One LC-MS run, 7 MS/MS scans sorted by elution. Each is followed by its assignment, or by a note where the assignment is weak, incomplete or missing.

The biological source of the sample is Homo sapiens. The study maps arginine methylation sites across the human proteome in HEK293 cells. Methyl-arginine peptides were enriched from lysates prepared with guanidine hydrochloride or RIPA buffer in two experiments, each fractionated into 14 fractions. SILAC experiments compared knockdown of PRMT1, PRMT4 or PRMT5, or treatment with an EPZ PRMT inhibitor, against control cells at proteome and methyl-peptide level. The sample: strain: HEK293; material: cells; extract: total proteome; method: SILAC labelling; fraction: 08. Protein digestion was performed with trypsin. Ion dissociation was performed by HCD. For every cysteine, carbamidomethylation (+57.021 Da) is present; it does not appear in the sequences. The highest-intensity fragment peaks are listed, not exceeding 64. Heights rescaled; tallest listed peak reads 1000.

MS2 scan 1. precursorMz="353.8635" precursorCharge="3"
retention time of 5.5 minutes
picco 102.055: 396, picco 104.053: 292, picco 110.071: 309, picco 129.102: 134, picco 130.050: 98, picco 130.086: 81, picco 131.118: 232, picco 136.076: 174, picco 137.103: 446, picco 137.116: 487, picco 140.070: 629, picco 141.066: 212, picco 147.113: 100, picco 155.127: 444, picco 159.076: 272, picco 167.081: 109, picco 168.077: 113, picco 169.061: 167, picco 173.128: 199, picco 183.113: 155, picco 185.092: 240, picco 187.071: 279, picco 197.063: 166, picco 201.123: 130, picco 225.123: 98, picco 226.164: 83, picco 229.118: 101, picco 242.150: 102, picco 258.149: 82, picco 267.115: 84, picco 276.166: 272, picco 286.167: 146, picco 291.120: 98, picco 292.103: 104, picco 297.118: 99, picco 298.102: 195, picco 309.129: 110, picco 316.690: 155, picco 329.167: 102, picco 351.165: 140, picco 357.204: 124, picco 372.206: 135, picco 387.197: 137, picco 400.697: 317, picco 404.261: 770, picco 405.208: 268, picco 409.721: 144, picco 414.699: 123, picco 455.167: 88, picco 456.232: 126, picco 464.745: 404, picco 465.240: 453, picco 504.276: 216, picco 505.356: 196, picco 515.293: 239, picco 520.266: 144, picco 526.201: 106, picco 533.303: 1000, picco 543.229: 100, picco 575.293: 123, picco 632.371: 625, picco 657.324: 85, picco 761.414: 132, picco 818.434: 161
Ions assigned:
- 102.055: Imm-E
- 129.102: y1-H2O
- 130.086: y1-NH3
- 147.113: y1
- 225.123: b2-NH3
- 242.150: b2
- 258.149: y4-H2O++
- 316.690: y5++
- 372.206: y6-H2O++
- 387.197: int(ETR)
- 404.261: y3
- 409.721: y7++
- 464.745: y8-H2O++
- 465.240: y8-NH3++
- 515.293: y4-H2O
- 533.303: y4
- 632.371: y5
- 761.414: y6
- 818.434: y7
Matches:
#1 IQGEVETRK | 0.99
Explained intensity: 38%; Backbone bonds with an ion: 6 of 8

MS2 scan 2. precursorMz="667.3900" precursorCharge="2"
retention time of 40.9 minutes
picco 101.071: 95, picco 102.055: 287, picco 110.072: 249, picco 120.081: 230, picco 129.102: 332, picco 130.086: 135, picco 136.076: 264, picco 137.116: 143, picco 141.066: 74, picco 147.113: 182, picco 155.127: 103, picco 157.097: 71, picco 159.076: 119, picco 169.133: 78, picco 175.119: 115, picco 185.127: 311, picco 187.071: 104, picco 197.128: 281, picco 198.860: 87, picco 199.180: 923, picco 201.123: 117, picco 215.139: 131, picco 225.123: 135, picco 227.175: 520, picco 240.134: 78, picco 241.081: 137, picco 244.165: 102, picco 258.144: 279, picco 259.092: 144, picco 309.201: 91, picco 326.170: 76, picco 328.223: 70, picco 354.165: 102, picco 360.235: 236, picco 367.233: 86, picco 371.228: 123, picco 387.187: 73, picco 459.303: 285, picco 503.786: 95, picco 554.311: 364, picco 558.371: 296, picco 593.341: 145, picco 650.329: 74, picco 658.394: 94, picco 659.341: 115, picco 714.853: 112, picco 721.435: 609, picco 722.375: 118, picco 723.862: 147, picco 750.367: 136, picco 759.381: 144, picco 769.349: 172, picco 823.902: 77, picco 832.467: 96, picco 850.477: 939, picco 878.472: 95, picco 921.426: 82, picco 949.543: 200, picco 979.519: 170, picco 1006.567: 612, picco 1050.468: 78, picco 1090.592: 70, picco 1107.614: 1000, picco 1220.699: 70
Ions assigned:
- 102.055: Imm-E
- 129.102: y1-H2O
- 130.086: y1-NH3
- 136.076: Imm-Y
- 141.066: int(TG-H2O)
- 147.113: y1
- 157.097: int(GV)
- 159.076: int(TG)
- 197.128: int(LT-H2O)
- 199.180: a2
- 215.139: int(LT)
- 227.175: b2
- 240.134: int(TGV-H2O)
- 258.144: int(TGV)
- 328.223: b3
- 360.235: y3
- 367.233: b4-H2O
- 371.228: int(LTGV)
- 387.187: int(TGVE)
- 459.303: y4
- 503.786: y9++
- 554.311: y10++
- 558.371: y5
- 658.394: p-H2O++
- 721.435: y6
- 832.467: y7-H2O
- 850.477: y7
- 949.543: y8
- 1006.567: y9
- 1090.592: y10-NH3
- 1107.614: y10
- 1220.699: y11
Matches:
#1 LLTGVEYVVGRK | 0.90
Explained intensity: 69%; Backbone bonds with an ion: 10 of 11

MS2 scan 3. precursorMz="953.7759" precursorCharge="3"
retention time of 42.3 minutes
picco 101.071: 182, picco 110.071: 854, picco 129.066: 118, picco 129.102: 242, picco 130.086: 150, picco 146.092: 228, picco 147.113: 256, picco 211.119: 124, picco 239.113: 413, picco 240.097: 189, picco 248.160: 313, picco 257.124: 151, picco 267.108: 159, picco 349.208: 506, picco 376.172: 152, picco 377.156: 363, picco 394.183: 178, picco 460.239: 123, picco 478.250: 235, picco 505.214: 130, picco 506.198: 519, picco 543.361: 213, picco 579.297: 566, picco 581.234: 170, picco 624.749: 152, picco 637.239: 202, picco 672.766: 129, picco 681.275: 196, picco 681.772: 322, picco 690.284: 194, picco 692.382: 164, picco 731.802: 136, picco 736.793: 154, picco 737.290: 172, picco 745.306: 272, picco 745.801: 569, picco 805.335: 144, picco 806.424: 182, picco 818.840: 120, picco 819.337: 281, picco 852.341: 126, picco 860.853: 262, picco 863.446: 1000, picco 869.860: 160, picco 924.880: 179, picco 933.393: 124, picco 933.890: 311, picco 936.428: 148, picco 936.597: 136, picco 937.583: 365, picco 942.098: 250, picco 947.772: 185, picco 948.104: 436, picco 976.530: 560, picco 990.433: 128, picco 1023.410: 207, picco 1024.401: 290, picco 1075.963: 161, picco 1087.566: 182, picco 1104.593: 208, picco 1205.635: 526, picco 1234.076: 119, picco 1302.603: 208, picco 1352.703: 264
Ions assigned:
- 101.071: a1
- 110.071: Imm-H
- 129.102: y1-H2O
- 130.086: y1-NH3
- 147.113: y1
- 239.113: b2-H2O
- 240.097: b2-NH3
- 248.160: y2
- 257.124: b2
- 267.108: int(HE)
- 349.208: y3
- 376.172: b3-H2O
- 377.156: b3-NH3
- 394.183: b3
- 460.239: y4-H2O
- 478.250: y4
- 505.214: b4-H2O
- 506.198: b4-NH3
- 579.297: y5
- 581.234: b9-NH3++
- 624.749: b10-NH3++
- 637.239: b5-NH3
- 681.275: b11-H2O++
- 681.772: b11-NH3++
- 690.284: b11++
- 692.382: y6
- 745.306: b12-H2O++
- 745.801: b12-NH3++
- 806.424: y7
- 818.840: b13-H2O++
- 819.337: b13-NH3++
- 863.446: y8
- 869.860: b14-NH3++
- 933.393: b15-H2O++
- 933.890: b15-NH3++
- 947.772: p-H2O+++
- 948.104: p-NH3+++
- 976.530: y9
- 990.433: b16-NH3++
- 1023.410: b8-H2O
- 1024.401: b8-NH3
- 1075.963: b18-NH3++
- 1087.566: y10-NH3
- 1104.593: y10
- 1205.635: y11
- 1352.703: y12
Matches:
#1 QQHEMCLNHSNQFTQLGNITETTK | 0.99
Explained intensity: 80%; Backbone bonds with an ion: 15 of 23

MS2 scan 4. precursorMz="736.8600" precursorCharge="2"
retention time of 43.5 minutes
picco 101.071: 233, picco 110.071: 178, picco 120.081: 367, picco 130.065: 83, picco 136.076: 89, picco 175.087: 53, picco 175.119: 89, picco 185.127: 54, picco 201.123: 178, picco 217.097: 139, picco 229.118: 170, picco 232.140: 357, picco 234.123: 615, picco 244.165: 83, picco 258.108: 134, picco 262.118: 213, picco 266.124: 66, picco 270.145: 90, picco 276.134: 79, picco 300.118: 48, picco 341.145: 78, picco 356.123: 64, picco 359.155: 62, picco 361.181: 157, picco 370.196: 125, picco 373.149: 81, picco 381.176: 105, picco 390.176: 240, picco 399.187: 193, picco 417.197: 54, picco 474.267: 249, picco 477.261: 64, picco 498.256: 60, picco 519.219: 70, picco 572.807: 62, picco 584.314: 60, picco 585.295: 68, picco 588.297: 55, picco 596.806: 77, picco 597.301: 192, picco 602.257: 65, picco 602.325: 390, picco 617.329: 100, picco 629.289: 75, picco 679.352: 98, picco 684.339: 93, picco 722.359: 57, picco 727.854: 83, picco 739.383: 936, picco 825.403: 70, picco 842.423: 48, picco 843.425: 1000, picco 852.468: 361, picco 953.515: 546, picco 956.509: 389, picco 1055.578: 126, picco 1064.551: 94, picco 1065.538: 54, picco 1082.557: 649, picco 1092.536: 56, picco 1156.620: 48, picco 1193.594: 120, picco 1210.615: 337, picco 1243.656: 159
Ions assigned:
- 101.071: Imm-Q
- 110.071: Imm-H
- 120.081: Imm-F
- 175.119: y1
- 232.140: y2
- 234.123: a2
- 258.108: int(QE)
- 262.118: b2
- 266.124: int(HQ)
- 276.134: int(FQ)
- 341.145: int(QET-H2O)
- 359.155: int(QET)
- 361.181: y3
- 370.196: y6++
- 373.149: b3-NH3
- 390.176: b3
- 474.267: y4
- 477.261: y8++
- 519.219: b4
- 584.314: y5-H2O
- 585.295: y5-NH3
- 596.806: y10-H2O++
- 597.301: y10-NH3++
- 602.257: b5-H2O
- 602.325: y5
- 679.352: y11++
- 722.359: y6-NH3
- 727.854: p-NH3++
- 739.383: y6
- 852.468: y7
- 953.515: y8
- 1064.551: y9-H2O
- 1065.538: y9-NH3
- 1082.557: y9
- 1193.594: y10-NH3
- 1210.615: y10
Matches:
#1 NFQETIHQLEGR picked at isotope +1 | 0.90
Explained intensity: 67%; Backbone bonds with an ion: 11 of 11

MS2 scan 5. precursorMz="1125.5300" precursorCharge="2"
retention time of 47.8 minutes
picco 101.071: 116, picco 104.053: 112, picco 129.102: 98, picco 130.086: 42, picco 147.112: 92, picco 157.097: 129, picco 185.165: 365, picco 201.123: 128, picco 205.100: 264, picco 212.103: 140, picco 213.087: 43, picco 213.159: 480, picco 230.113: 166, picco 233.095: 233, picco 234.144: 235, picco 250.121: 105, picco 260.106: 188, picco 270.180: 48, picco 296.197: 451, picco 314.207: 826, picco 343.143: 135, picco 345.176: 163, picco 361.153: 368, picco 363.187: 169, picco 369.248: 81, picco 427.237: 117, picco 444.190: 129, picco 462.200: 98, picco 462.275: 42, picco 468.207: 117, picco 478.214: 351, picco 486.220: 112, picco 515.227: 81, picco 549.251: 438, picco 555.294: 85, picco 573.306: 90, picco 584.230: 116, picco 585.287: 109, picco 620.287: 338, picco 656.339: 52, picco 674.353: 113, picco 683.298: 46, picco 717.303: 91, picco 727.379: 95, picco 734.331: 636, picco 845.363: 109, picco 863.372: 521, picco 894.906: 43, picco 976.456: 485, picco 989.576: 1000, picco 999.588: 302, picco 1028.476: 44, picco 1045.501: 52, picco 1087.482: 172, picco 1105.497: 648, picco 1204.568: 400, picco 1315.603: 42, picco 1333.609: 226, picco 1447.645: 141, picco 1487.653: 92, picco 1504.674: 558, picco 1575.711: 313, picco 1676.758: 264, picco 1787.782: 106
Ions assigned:
- 101.071: Imm-Q
- 104.053: Imm-M
- 129.102: y1-H2O
- 130.086: y1-NH3
- 147.112: y1
- 185.165: a2
- 201.123: int(VT)
- 205.100: int(TM-CO)
- 212.103: int(QT-H2O)
- 213.159: b2
- 230.113: int(QT)
- 233.095: int(TM)
- 234.144: y2
- 260.106: int(MQ)
- 296.197: b3-H2O
- 314.207: b3
- 343.143: int(TMQ-H2O)
- 345.176: y3-H2O
- 361.153: int(TMQ)
- 363.187: y3
- 427.237: b4-H2O
- 462.200: int(TMQT)
- 478.214: y4
- 486.220: int(ELEN)
- 549.251: y5
- 555.294: b5-H2O
- 573.306: b5
- 620.287: y6
- 656.339: b6-H2O
- 674.353: b6
- 717.303: y7-NH3
- 727.379: b7-H2O
- 734.331: y7
- 845.363: y8-H2O
- 863.372: y8
- 976.456: y9
- 1028.476: b10-NH3
- 1045.501: b10
- 1087.482: y10-H2O
- 1105.497: y10
- 1204.568: y11
- 1315.603: y12-H2O
- 1333.609: y12
- 1447.645: y13
- 1487.653: y14-NH3
- 1504.674: y14
- 1575.711: y15
- 1676.758: y16
- 1787.782: y17-NH3
Matches:
#1 LVTMQTAGNEVELENAADESK picked at isotope +1 | 0.90
Explained intensity: 83%; Backbone bonds with an ion: 18 of 20

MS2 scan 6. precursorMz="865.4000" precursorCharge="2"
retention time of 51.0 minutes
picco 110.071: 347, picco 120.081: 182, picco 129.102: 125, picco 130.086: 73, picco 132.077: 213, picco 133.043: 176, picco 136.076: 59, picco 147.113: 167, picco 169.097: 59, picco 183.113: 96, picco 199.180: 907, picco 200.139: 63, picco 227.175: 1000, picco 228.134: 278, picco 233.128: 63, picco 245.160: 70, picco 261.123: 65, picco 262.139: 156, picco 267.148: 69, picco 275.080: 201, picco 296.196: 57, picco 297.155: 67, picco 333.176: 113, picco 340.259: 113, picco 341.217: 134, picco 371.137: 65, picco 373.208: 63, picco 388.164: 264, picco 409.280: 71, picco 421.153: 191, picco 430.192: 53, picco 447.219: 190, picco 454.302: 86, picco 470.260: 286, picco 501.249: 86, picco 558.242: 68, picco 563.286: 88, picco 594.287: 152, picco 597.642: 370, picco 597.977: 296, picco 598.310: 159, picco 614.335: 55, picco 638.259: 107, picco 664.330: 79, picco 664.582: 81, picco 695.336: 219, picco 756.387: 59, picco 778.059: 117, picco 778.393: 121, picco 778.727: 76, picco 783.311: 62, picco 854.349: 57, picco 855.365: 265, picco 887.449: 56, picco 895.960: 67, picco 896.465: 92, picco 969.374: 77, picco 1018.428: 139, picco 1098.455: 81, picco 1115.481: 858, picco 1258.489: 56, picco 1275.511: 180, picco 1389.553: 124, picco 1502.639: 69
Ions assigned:
- 120.081: Imm-F
- 129.102: y1-H2O
- 130.086: y1-NH3
- 133.043: Imm-C(cam)
- 136.076: Imm-Y
- 147.113: y1
- 199.180: a2
- 200.139: int(LN-CO)
- 227.175: b2
- 228.134: int(LN)
- 233.128: int(PY-CO)
- 261.123: int(PY)
- 262.139: y2
- 275.080: int(NC)
- 333.176: y3
- 340.259: b3
- 341.217: int(LLN)
- 388.164: int(LNC)
- 421.153: int(CPY)
- 430.192: y4-NH3
- 447.219: y4
- 454.302: b4
- 501.249: int(LLNC)
- 558.242: y9++
- 594.287: y5
- 614.335: b5
- 638.259: y10++
- 695.336: y6
- 783.311: int(PYCTFN)
- 855.365: y7
- 1018.428: y8
- 1098.455: y9-NH3
- 1115.481: y9
- 1258.489: y10-NH3
- 1275.511: y10
- 1389.553: y11
- 1502.639: y12
Matches:
#1 ILLNCPYCTFNADK picked at isotope +1 | 0.90
Explained intensity: 69%; Backbone bonds with an ion: 12 of 13

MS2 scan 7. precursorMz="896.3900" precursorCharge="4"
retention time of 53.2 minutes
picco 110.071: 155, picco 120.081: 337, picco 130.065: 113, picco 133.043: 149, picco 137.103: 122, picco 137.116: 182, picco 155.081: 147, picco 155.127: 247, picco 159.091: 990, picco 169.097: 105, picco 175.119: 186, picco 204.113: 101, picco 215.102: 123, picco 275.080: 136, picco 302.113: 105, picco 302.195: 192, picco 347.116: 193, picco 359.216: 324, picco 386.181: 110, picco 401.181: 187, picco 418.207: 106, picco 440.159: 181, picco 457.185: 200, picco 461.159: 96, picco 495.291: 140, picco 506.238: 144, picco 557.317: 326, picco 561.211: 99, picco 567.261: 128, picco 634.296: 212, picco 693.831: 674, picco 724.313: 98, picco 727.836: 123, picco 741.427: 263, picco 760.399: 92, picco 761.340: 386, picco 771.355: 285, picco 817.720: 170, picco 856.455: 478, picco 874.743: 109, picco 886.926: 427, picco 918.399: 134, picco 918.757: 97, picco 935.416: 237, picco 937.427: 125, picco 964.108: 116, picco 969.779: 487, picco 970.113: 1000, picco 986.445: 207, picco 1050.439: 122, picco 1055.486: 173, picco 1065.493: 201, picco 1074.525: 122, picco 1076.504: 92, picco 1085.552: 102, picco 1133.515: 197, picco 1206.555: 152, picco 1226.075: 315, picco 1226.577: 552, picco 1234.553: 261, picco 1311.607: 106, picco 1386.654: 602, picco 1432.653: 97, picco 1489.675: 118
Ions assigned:
- 110.071: Imm-H
- 120.081: Imm-F
- 133.043: Imm-C(cam)
- 155.081: int(PG)
- 159.091: Imm-W
- 175.119: y1
- 215.102: b2
- 302.113: int(DW)
- 347.116: int(WC)
- 386.181: y6++
- 401.181: b3
- 457.185: int(PGMGN)
- 506.238: y4
- 561.211: b4
- 567.261: y9++
- 634.296: y5
- 693.831: y12++
- 771.355: y6
- 817.720: y21+++
- 874.743: y23+++
- 937.427: y25+++
- 969.779: y26+++
- 970.113: y26+++ iso1
- 986.445: y8
- 1055.486: y18++
- 1133.515: y9
- 1226.075: y21++
- 1226.577: y21++ iso1
- 1311.607: y23++
- 1386.654: y12
Matches:
#1 VDWCN(deam)PGMGNPMIHRPMSDPGVFSQHQAMER | 0.70
#2 VDWCNPGMGNPMIHRPMSDPGVFSQHQAMER picked at isotope +1 | 0.15
#3 VDWCNPGMGN(deam)PMIHRPMSDPGVFSQHQAMER | 0.10